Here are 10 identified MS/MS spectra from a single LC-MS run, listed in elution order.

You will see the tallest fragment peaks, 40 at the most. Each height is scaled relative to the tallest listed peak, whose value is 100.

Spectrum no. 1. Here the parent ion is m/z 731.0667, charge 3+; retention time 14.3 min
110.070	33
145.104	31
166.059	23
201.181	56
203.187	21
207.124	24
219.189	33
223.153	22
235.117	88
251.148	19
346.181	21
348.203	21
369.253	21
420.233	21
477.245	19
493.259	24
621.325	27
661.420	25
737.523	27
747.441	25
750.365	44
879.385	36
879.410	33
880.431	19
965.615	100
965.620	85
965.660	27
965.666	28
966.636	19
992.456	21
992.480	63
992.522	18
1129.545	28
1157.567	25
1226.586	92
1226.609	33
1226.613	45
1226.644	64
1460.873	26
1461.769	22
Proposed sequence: (itraq8)-K(itraq8)LDPHIEEQFGGGR
Estimated confidence: very high, 99%
Close rivals: none close
Measured neutral mass: 2190.178 Da
Ion assignments: 110.070 H immonium, 346.181 y4, 348.203 internal PHI, 477.245 internal PHIE, 493.259 y5, 737.523 b1, 750.365 y7, 879.385 y8, 965.620 b3, 992.480 y9, 1129.545 y10, 1226.586 y11

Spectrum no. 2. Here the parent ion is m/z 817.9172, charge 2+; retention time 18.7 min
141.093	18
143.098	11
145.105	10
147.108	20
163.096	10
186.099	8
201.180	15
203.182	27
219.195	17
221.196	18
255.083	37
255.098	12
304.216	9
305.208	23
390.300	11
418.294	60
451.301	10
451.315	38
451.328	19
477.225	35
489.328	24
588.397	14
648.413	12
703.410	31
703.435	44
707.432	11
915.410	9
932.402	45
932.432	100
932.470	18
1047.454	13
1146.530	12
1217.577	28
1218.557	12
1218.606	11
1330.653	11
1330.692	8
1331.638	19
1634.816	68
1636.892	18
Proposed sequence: (itraq8)-IAVDPGSVDMGGGR
Estimated confidence: high, 90%
Close rivals: none close
Measured neutral mass: 1633.820 Da
Ion assignments: 390.300 a1, 418.294 b1, 477.225 y5, 489.328 b2, 588.397 b3, 703.435 b4, 915.410 y10-NH3, 932.432 y10, 1047.454 y11, 1146.530 y12, 1217.577 y13

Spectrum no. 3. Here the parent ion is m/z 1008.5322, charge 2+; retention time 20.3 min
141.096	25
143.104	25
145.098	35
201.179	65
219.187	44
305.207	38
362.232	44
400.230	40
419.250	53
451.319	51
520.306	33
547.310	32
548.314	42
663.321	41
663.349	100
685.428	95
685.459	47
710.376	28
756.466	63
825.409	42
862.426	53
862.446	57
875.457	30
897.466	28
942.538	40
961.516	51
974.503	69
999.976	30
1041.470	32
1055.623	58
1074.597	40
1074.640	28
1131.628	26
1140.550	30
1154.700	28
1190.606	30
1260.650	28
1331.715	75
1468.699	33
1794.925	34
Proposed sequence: (itraq8)-GWDAQVLGEAPHK(itraq8)
Estimated confidence: very high, 99%
Close rivals: none close
Measured neutral mass: 2015.050 Da
Ion assignments: 362.232 b1, 451.319 y1, 548.314 b2, 663.349 b3, 685.428 y3, 756.466 y4, 862.426 b5, 942.538 y6, 961.516 b6, 1055.623 y7, 1074.597 b7, 1131.628 b8, 1154.700 y8, 1260.650 b9, 1331.715 b10

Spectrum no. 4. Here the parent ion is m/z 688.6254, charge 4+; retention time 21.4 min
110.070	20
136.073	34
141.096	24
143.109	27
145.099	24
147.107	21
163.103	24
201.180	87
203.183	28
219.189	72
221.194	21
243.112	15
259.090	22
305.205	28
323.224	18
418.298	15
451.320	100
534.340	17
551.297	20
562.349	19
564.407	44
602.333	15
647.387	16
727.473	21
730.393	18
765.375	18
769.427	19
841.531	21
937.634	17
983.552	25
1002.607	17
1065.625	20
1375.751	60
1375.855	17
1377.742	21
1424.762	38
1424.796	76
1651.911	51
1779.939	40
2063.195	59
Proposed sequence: (itraq8)-SK(itraq8)LEENDINQMNYLK(itraq8)
Estimated confidence: very high, 99%
Close rivals: none close
Measured neutral mass: 2750.472 Da
Ion assignments: 451.320 y1, 564.407 y2, 727.473 y3, 769.427 b8(2+), 937.634 b3, 1424.762 y9-H2O, 1424.796 b7, 1651.911 b9, 1779.939 b10

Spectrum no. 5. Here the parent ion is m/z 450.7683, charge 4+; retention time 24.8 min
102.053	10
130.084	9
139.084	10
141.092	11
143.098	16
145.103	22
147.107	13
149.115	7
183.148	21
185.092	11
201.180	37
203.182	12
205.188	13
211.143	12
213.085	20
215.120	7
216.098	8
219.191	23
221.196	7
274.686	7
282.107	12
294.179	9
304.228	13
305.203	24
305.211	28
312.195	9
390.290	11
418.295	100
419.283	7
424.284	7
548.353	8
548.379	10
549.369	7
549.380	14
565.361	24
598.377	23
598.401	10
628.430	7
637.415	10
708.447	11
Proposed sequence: (itraq8)-LPLTTNEEFK(itraq8)
Estimated confidence: high, 90%
Close rivals: none close
Measured neutral mass: 1799.044 Da
Ion assignments: 305.211 intact tag, 418.295 b1, 598.377 y2, 628.430 b3

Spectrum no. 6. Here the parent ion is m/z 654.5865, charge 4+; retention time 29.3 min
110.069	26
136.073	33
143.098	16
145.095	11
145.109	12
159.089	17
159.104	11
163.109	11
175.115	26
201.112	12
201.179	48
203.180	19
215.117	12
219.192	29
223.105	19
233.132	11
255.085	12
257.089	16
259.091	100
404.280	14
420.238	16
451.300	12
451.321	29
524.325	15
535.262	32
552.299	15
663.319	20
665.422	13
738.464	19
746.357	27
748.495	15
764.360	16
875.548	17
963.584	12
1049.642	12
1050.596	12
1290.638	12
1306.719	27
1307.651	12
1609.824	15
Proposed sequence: (itraq8)-DDQTLQSYGLEADHTIHLVR
Estimated confidence: high, 90%
Close rivals: none close
Organism: Arachis hypogaea
Measured neutral mass: 2614.317 Da
Ion assignments: 110.069 H immonium, 136.073 Y immonium, 175.115 y1, 420.238 b1, 524.325 y4, 535.262 b2, 663.319 b3, 738.464 y6, 746.357 b4-H2O, 764.360 b4

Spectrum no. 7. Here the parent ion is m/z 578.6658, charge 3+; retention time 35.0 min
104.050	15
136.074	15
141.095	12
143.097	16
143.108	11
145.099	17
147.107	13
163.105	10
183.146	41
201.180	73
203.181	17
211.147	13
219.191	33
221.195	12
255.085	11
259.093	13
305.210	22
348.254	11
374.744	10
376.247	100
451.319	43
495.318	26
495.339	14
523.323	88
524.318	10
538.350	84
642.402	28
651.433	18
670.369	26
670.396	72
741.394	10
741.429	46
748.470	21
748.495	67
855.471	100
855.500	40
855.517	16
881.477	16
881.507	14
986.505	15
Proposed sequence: (itraq8)-AFFANMPLSK(itraq8)
Estimated confidence: very high, 99%
Close rivals: none close
Measured neutral mass: 1732.976 Da
Ion assignments: 104.050 M immonium, 348.254 a1, 374.744 y4(2+), 376.247 b1, 451.319 y1, 495.318 a2, 523.323 b2, 538.350 y2, 642.402 a3, 651.433 y3, 670.396 b3, 741.429 b4, 748.495 y4, 855.471 b5, 986.505 b6

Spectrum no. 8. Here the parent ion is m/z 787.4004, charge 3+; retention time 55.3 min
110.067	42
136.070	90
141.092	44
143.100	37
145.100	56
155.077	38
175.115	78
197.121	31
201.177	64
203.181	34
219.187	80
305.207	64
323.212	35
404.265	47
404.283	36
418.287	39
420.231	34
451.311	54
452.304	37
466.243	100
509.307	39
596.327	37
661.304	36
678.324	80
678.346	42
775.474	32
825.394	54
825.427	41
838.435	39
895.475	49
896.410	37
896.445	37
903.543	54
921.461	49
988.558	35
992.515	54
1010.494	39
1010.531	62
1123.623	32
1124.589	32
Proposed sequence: (itraq8)-FGSNQTALLDLAFPDSFGR
Estimated confidence: very high, 99%
Close rivals: none close
Measured neutral mass: 2359.179 Da
Ion assignments: 466.243 y4, 509.307 b2, 596.327 b3, 661.304 y6-NH3, 678.324 y6, 825.394 y7, 838.435 b5, 896.410 y8, 921.461 b6-H2O, 992.515 b7-H2O, 1010.531 b7, 1123.623 b8

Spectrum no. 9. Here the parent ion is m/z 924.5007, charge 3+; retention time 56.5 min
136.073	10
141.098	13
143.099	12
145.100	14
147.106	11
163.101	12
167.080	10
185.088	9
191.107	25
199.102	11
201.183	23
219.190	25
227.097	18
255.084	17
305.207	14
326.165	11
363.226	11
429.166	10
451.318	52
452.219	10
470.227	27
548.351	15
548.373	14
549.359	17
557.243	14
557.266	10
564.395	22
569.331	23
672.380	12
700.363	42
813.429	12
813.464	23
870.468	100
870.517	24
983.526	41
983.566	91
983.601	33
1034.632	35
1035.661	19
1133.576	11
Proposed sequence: (itraq8)-TYMIGIPSLGDSVVPEMLLK(itraq8)
Estimated confidence: high, 90%
Close rivals: none close
Measured neutral mass: 2770.480 Da
Ion assignments: 136.073 Y immonium, 451.318 y1, 470.227 internal PSLGD, 564.395 y2, 569.331 b2, 672.380 a3, 700.363 b3, 813.464 b4, 870.468 b5, 983.566 b6, 1034.632 y6

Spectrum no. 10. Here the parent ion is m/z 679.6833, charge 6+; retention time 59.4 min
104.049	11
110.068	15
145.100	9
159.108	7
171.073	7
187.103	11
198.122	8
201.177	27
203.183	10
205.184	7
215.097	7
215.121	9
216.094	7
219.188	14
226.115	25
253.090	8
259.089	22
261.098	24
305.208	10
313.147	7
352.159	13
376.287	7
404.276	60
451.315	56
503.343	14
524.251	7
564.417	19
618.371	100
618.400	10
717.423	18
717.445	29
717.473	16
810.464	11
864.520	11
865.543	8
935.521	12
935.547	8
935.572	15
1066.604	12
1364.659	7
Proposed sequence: (itraq8)-VVDVFAMPQSGTGVSVEAVDHVFQTNMLDMLK(itraq8)
Estimated confidence: high, 90%
Close rivals: none close
Measured neutral mass: 4072.056 Da
Ion assignments: 110.068 H immonium, 253.090 internal DH, 305.208 intact tag, 313.147 internal PQS, 352.159 internal VDH, 376.287 a1, 404.276 b1, 451.315 y1, 503.343 b2, 618.371 b3, 717.445 b4, 810.464 y4, 864.520 b5, 935.547 b6, 1066.604 b7

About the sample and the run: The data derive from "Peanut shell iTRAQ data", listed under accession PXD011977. The sample comes from Arachis hypogaea. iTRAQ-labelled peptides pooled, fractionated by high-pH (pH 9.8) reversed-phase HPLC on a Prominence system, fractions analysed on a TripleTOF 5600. The sample: run type: fraction series; material: shell; extract: high-pH reversed-phase peptide fraction; itraq channels: mixed treatment conditions. Digestion of the proteins employed trypsin. The experiment used TripleTOF 5600 as its mass spectrometer.